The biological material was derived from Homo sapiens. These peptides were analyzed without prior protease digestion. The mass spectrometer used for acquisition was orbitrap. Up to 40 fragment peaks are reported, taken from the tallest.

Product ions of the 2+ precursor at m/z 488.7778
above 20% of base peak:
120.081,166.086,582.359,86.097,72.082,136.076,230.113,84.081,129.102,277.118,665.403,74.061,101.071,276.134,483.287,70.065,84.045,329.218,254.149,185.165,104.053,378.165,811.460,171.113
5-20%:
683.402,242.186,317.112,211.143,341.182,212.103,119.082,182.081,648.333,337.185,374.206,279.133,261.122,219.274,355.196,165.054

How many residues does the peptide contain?
Residue count: 9.

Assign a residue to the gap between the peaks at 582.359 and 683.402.
Observed 101.043, residue mass 101.048, matched to threonine (T).

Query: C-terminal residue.
F, that is, phenylalanine.

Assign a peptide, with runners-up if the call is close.
KLSPGVTQF
Reliability: very high
Alternatives: none

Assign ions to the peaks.
70.065: P immonium; 72.082: V immonium; 74.061: T immonium; 84.045: Q-NH3 immonium; 84.081: K-NH3 immonium; 86.097: L/I immonium; 101.071: Q immonium; 120.081: F immonium; 166.086: y1; 212.103: internal TQ-H2O; 230.113: internal TQ; 242.186: b2; 254.149: internal PGV; 276.134: y2-H2O; 277.118: y2-NH3; 329.218: b3; 341.182: internal SPGV; 355.196: internal LSPG; 378.165: y3-NH3; 483.287: b5; 582.359: b6; 648.333: y6; 665.403: b7-H2O; 683.402: b7; 811.460: b8